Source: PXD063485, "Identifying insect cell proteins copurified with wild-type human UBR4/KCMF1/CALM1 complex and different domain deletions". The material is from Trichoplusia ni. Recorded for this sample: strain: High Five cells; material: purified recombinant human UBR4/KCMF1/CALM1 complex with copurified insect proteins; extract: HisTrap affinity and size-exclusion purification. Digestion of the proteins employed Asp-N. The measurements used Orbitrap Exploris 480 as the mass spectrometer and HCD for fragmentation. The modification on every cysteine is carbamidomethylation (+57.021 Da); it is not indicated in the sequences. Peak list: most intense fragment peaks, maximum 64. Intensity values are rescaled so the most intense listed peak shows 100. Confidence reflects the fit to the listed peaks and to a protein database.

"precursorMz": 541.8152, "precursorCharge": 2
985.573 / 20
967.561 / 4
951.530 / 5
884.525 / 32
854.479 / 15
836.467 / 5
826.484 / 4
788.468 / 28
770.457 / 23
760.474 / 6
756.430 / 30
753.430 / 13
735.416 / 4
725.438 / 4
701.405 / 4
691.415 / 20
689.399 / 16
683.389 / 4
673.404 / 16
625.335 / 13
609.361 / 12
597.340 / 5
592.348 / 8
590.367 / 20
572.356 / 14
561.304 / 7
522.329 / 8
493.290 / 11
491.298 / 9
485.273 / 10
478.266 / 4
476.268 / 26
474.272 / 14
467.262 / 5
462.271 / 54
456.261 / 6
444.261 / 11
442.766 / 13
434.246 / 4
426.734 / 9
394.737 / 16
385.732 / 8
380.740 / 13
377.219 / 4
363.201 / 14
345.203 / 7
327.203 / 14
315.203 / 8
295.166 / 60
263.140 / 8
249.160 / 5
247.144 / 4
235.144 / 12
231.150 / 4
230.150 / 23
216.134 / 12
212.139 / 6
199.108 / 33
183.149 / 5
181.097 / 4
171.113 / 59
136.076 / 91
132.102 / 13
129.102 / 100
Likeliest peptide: PTKFSKVYL (very strong)
Mods: none; Molecular formula: C53H83N11O13; Calculated monoisotopic mass: 1081.6172 Da; Mass error: -1.2 ppm; Explained intensity: 70%; Bonds covered: 8 of 8; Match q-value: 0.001; Precursor neutral mass: 1081.616 Da; Residues the ladder does not order: none
What each peak is: 132.102 [y1], 136.076 [Imm-Y], 171.113 [a2], 181.097 [b2-H2O], 199.108 [b2], 212.139 [int. TK-H2O], 216.134 [int. SK], 230.150 [int. TK], 235.144 [int. VY-CO], 263.140 [int. VY], 295.166 [y2], 315.203 [int. SKV], 327.203 [b3], 345.203 [b6²⁺], 363.201 [int. KFS], 377.219 [int. TKF], 385.732 [b7-H2O²⁺], 394.737 [b7²⁺], 442.766 [y7²⁺], 456.261 [b4-H2O], 462.271 [int. FSKV], 467.262 [b8-H2O²⁺], 474.272 [b4], 476.268 [b8²⁺], 478.266 [int. SKVY], 491.298 [int. KFSK], 493.290 [y8²⁺], 522.329 [y4], 561.304 [b5], 609.361 [y5], 689.399 [b6], 756.430 [y6], 760.474 [a7], 770.457 [b7-H2O], 788.468 [b7], 884.525 [y7], 951.530 [b8], 967.561 [y8-H2O], 985.573 [y8]